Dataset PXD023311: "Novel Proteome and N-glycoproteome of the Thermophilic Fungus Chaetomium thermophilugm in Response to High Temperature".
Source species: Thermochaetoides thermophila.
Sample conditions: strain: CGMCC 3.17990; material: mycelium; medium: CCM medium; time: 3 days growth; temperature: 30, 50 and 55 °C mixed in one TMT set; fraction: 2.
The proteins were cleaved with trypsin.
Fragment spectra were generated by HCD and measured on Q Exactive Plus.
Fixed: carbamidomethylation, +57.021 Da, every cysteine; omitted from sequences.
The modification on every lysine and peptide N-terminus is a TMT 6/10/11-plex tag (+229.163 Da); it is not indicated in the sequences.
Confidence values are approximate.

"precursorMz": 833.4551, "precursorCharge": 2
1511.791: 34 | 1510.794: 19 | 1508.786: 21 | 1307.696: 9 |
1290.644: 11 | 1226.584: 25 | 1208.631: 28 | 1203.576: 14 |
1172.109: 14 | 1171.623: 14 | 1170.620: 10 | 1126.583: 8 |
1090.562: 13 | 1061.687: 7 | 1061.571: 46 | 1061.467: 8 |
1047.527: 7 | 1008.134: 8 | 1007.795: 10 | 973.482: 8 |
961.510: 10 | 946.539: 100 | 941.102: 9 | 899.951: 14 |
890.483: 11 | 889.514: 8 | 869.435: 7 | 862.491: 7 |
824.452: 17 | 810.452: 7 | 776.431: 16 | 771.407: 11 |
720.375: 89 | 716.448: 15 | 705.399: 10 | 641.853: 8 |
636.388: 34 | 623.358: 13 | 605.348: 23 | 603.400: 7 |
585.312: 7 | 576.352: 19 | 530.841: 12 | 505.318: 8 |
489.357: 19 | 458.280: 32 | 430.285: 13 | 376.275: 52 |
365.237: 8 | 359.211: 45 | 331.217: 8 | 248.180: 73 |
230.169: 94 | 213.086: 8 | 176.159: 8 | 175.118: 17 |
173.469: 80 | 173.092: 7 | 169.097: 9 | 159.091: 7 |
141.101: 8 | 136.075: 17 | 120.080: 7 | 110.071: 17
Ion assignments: 376.275 (y1 +K), 505.318 (y2 +E), 576.352 (y3 +A), 705.399 (y4 +E), 776.431 (y5 +A), 889.514 (y6 +I), 946.539 (y7 +G), 1061.571 (y8 +N[+0.9840]), 1208.631 (y9 +F), 1307.696 (y10 +V), 359.211 (b1 +E), 458.280 (b2 +V), 605.348 (b3 +F), 720.375 (b4 +N[+0.9840]), 890.483 (b6 +GI), 961.510 (b7 +A), 1090.562 (b8 +E), 1290.644 (b10 +AE), 331.217 (a1), 430.285 (a2), 862.491 (a6), 824.452 (prec-H2O++), 120.080 (immonium F), 230.169 (cleaved tag)
Ranking:
1. EVFN[+0.9840]GIAEAEK [0.99]
Modified residues: deamidation on N4; Elemental formula: C69[13C]8H122N14[15N]2O24; Mass error: -4.2 ppm; Share of listed intensity explained: 52%; Stretches of unproven order: none